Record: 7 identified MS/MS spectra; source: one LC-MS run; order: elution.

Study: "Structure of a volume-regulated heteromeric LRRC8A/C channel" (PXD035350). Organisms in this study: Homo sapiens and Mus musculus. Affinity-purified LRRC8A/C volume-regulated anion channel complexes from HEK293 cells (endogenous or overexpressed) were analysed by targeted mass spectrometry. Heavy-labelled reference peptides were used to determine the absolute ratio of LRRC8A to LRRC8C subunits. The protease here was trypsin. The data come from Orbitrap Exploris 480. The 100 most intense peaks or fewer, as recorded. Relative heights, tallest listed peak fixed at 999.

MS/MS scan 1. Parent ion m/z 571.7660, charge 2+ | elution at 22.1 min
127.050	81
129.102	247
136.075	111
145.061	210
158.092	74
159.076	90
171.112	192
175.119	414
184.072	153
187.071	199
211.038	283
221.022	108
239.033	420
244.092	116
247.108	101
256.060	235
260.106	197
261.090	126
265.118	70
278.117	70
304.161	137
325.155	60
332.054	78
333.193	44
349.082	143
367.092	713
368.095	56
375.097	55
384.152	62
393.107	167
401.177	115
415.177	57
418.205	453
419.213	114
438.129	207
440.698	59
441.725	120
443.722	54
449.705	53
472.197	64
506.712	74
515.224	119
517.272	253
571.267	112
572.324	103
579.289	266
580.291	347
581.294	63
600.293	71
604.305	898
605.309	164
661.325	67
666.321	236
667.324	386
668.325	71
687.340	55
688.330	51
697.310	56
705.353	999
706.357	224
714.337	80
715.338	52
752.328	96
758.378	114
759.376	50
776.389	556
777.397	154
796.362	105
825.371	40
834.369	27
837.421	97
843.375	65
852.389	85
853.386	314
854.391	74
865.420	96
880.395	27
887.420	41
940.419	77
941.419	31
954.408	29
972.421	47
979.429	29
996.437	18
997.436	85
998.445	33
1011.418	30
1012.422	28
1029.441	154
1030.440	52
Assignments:
171.112 b2
260.106 y2-H2O
261.090 y2-NH3
278.117 y2
415.177 y3
472.197 y4
506.712 y9-NH3++
515.224 y9++
600.293 y5
697.310 y6-NH3
714.337 y6
715.338 y6 13C
825.371 y7-H2O
837.421 a8
843.375 y7
865.420 b8
954.408 y8-H2O
972.421 y8
1029.441 y9
1030.440 y9 13C
Putative peptide: LGEENKGHQM
Assignment confidence: 0.90

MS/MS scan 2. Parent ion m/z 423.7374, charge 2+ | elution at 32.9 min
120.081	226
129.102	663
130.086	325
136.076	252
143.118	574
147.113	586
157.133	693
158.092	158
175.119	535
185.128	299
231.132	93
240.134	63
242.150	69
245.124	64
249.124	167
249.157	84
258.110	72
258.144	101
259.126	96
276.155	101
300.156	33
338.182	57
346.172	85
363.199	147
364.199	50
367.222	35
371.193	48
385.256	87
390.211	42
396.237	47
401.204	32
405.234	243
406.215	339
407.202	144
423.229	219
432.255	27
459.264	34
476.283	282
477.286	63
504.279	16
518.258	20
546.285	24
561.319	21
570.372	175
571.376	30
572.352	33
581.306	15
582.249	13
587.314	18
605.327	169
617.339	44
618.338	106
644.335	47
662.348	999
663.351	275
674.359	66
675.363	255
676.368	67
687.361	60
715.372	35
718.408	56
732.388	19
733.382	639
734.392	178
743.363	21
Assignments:
157.133 a2
158.092 y1-NH3
175.119 y1
185.128 b2
242.150 b3
245.124 y2-NH3
258.110 internal-AGE
300.156 internal-GEI
346.172 y3-NH3
363.199 y3
364.199 y3 13C
371.193 b4
401.204 internal-GEIT
476.283 y4
477.286 y4 13C
587.314 y5-H2O
605.327 y5
644.335 y6-H2O
662.348 y6
663.351 y6 13C
715.372 y7-H2O
733.382 y7
734.392 y7 13C
Putative peptide: LAGEITSR
Assignment confidence: 0.99

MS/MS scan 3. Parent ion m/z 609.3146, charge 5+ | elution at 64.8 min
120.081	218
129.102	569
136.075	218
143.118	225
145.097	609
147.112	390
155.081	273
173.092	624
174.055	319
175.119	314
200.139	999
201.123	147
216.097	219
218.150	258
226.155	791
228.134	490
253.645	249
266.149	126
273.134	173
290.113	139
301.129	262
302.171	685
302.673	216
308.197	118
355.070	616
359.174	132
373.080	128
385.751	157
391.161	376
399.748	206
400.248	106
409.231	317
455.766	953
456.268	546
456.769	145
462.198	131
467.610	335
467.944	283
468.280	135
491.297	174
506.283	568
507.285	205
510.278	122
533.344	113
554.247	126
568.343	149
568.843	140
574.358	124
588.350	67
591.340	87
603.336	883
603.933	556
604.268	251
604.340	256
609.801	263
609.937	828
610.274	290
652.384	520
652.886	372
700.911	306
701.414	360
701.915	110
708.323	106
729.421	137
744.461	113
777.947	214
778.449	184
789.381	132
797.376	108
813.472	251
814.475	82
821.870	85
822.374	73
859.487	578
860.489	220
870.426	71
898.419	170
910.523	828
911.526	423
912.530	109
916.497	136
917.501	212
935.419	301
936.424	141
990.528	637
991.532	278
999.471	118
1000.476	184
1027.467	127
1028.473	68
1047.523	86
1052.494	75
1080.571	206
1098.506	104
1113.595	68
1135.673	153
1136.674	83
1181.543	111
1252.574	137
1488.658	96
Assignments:
145.097 a2
155.081 b2-H2O
173.092 b2
175.119 y1
226.155 internal-PK
253.645 y4++
266.149 internal-PPA
290.113 internal-AW(diox)
302.171 y5++
302.673 y5++ 13C
308.197 internal-PPL
391.161 b3
409.231 y3
455.766 y8++
456.268 y8++ 13C
456.769 y8++ 13C2
462.198 b4
467.610 y13+++
467.944 y13+++ 13C
468.280 y13+++ 13C2
491.297 internal-PPAPK
506.283 y4
507.285 y4 13C
533.344 internal-PKPPL
554.247 internal-PPETE
568.343 y10++
568.843 y10++ 13C
588.350 internal-PPAPKP
603.336 y5
604.340 y5 13C
652.384 y12++
652.886 y12++ 13C
700.911 y13++
701.414 y13++ 13C
701.915 y13++ 13C2
729.421 y14++
777.947 y15++
778.449 y15++ 13C
813.472 y7
814.475 y7 13C
821.870 b15++
822.374 b15++ 13C
910.523 y8
911.526 y8 13C
912.530 y8 13C2
935.419 b8
936.424 b8 13C
1135.673 y10
1136.674 y10 13C
1488.658 b13
Putative peptide: TAW(diox)AETSRPPETEPGPPAPKPPLPPPHR
Assignment confidence: 0.90

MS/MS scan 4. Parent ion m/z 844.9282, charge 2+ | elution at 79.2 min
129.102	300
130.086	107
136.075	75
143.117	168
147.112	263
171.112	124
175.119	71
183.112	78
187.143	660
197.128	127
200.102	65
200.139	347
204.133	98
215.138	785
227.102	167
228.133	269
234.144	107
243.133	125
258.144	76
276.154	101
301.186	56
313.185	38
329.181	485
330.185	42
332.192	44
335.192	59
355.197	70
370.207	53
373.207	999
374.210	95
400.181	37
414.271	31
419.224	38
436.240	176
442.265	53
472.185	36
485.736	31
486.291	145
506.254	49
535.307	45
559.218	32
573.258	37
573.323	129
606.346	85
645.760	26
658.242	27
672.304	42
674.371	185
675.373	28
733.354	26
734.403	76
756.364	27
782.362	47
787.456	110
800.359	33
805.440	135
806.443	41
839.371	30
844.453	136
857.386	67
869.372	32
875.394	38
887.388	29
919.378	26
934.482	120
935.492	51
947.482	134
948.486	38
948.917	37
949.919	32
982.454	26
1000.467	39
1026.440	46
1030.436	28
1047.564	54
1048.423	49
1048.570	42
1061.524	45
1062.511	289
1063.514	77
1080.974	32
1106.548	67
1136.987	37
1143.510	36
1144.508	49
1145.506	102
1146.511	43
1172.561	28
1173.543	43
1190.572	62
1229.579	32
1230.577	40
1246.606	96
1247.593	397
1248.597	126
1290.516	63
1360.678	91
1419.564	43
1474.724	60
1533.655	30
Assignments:
129.102 y1-H2O
130.086 y1-NH3
143.117 internal-LG-CO
147.112 y1
171.112 internal-LG
187.143 a2
197.128 b2-H2O
200.139 internal-LN-CO
215.138 b2
227.102 internal-PE
228.133 internal-LN
258.144 y2-H2O
276.154 y2
301.186 a3
329.181 b3
330.185 b3 13C
355.197 y3-H2O
373.207 y3
374.210 y3 13C
414.271 a4
442.265 b4
486.291 y4
573.323 y5
674.371 y6
675.373 y6 13C
787.456 y7
947.482 y8
948.486 y8 13C
1062.511 y9
1063.514 y9 13C
1172.561 y10-H2O
1173.543 y10-NH3
1190.572 y10
1229.579 y11-H2O
1230.577 y11-H2O 13C
1247.593 y11
1248.597 y11 13C
1360.678 y12
1474.724 y13
Putative peptide: TLNLGQN(deam)C(cam)ITSLPEK
Assignment confidence: 0.98

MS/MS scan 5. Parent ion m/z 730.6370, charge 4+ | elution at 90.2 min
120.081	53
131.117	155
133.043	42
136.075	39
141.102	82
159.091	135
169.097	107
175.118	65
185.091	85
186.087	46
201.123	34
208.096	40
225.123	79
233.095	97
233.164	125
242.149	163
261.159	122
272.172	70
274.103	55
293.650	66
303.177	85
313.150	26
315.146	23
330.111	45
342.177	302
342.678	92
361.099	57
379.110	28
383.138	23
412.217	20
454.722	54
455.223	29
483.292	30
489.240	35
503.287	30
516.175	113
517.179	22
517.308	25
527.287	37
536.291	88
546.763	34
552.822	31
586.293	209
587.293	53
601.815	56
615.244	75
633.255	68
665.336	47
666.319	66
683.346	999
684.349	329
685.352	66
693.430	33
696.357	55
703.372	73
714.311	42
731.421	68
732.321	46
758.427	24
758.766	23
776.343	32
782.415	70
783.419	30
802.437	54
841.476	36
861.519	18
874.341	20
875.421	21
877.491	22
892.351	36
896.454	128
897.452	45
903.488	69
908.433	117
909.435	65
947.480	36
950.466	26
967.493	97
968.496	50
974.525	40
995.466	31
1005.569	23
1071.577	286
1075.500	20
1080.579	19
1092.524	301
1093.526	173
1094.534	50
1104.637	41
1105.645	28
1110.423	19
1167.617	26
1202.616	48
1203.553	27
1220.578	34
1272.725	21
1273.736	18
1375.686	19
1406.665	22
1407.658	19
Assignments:
159.091 immonium W
175.118 y1
225.123 b2-NH3
242.149 b2
272.172 y2
313.150 internal-PSQ
412.217 internal-PSQV
454.722 y7++
455.223 y7++ 13C
483.292 internal-PGLSK
546.763 y9++
696.357 y5
841.476 b16-H2O++
908.433 y7
909.435 y7 13C
995.466 y8
1075.500 y9-NH3
1092.524 y9
1093.526 y9 13C
1094.534 y9 13C2
1203.553 y10-NH3
1220.578 y10
1406.665 y11
1407.658 y11 13C
Putative peptide: LQPAPGLSKPLPSQVWQPSPDTWHPR
Assignment confidence: 0.90

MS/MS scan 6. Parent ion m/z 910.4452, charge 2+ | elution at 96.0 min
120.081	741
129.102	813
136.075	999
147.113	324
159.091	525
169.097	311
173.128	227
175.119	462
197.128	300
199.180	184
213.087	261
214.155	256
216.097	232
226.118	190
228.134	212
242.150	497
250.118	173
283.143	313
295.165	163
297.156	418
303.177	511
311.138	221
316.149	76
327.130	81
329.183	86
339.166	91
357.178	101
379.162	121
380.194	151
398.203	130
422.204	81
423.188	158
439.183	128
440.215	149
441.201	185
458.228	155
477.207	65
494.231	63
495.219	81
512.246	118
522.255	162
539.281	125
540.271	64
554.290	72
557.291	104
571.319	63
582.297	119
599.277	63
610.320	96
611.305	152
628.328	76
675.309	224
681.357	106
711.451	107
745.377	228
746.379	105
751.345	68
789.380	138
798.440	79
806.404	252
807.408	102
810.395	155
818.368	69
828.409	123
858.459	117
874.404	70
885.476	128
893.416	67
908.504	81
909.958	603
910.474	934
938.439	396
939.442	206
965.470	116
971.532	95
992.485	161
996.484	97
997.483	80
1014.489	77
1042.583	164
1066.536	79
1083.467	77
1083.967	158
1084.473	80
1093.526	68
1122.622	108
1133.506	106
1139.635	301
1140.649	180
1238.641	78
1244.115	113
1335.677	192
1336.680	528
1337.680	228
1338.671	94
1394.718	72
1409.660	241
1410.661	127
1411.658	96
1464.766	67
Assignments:
136.075 immonium Y
159.091 immonium W
214.155 a2
242.150 b2
295.165 y2
297.156 internal-PAQ
316.149 internal-DTV
329.183 a3
339.166 b3-H2O
357.178 b3
379.162 internal-TNY
398.203 internal-PAQT
440.215 b4-H2O
441.201 b4-NH3
458.228 b4
512.246 internal-PAQTN
539.281 b5-H2O
540.271 b5-NH3
557.291 b5
610.320 b6-H2O
611.305 b6-NH3
628.328 b6
675.309 internal-PAQTNY
681.357 b7-H2O
789.380 y7-NH3
806.404 y7
807.408 y7 13C
810.395 b8-H2O
828.409 b8
992.485 y8
996.484 b9-H2O
997.483 b9-H2O 13C
1014.489 b9
1093.526 b10-H2O
Putative peptide: QIDTVAAEWPAQTNYL
Assignment confidence: 0.99

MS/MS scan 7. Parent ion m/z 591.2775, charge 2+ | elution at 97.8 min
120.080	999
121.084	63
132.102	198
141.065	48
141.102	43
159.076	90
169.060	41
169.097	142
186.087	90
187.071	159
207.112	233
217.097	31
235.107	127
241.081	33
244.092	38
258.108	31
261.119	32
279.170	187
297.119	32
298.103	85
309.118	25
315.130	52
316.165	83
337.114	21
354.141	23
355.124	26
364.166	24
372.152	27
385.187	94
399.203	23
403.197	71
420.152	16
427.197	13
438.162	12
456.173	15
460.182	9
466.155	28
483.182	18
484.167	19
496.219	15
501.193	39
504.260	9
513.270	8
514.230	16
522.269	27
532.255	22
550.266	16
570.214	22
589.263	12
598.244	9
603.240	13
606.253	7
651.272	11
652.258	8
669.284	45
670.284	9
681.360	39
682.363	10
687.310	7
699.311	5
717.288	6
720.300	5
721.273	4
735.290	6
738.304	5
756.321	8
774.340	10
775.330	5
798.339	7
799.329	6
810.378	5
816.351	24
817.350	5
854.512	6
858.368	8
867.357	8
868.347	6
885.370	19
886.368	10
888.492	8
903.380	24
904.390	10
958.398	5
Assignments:
120.080 immonium F
121.084 immonium F 13C
132.102 y1
141.102 internal-PA-CO
159.076 a2
169.060 b2-H2O
169.097 internal-PA
186.087 internal-GQ
187.071 b2
207.112 internal-FS-CO
217.097 internal-FS-H2O
235.107 internal-FS
244.092 b3
258.108 internal-QE
279.170 y2
297.119 internal-EGQ-H2O
315.130 internal-EGQ
316.165 internal-PAF
354.141 b4-H2O
355.124 b4-NH3
372.152 b4
403.197 internal-PAFS
483.182 b5-H2O
484.167 b5-NH3
501.193 b5
513.270 y4
550.266 internal-PAFSF
598.244 b6
651.272 b7-H2O
652.258 b7-NH3
669.284 b7
670.284 b7 13C
681.360 y6
682.363 y6 13C
798.339 b8-H2O
799.329 b8-NH3
816.351 b8
817.350 b8 13C
885.370 b9-H2O
886.368 b9-H2O 13C
903.380 b9
904.390 b9 13C
Putative peptide: GEGQEPAFSFL
Assignment confidence: 0.99